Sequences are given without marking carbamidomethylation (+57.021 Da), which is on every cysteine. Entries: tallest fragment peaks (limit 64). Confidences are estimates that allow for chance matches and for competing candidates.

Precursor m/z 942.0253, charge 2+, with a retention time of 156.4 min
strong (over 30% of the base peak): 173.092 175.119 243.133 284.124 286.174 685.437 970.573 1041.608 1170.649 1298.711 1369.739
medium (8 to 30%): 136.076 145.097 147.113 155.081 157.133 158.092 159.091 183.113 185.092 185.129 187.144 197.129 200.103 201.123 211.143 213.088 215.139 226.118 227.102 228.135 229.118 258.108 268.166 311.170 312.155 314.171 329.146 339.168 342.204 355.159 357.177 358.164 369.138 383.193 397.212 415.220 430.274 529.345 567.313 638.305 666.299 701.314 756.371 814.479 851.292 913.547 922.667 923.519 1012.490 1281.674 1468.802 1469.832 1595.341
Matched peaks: 145.10 = a(2), 155.08 = b(2)-H2O, 157.13 = internal AL-CO, 158.09 = y(1)-NH3, 173.09 = b(2), 175.12 = y(1), 185.13 = internal AL, 200.10 = internal AQ, 201.12 = internal EV-CO, 215.14 = internal LE-CO, 228.14 = internal AGV, 229.12 = internal EV, 243.13 = internal LE, 258.11 = internal QE, 268.17 = b(3)-H2O, 286.17 = b(3), 314.17 = internal ALE, 329.15 = internal AQE, 342.20 = internal LEV, 357.18 = internal EAGV, 397.21 = b(4)-H2O, 415.22 = b(4), 430.27 = y(4), 529.35 = y(5), 567.31 = b(6)-H2O, 685.44 = y(7), 814.48 = y(8), 913.55 = y(9), 970.57 = y(10), 1041.61 = y(11), 1170.65 = y(12), 1281.67 = y(13)-NH3, 1298.71 = y(13), 1369.74 = y(14), 1468.80 = y(15)
Call: TALEVAQEAGVEGVVAALR
Reliability: 99%
Modified residues: none; Elemental formula: C81H139N23O28; Precursor mass error: +10.6 ppm; Matched intensity: 71%; Bond coverage: 14 of 18; Protein: Uncharacterized protein (CHLRE_17g735350v5, A0A2K3CRC2); Protein positions: 350-368; Species: Chlamydomonas reinhardtii; Measured neutral mass: 1882.036 Da

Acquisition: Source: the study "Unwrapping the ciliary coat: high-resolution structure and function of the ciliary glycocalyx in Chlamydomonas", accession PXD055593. The sample was prepared from Chlamydomonas reinhardtii. Experimental condition: strain: M32; genotype: wild type; material: isolated cilia. The digest was prepared with trypsin. Mass spectrometer: Q Exactive HF. Fragmentation method: HCD.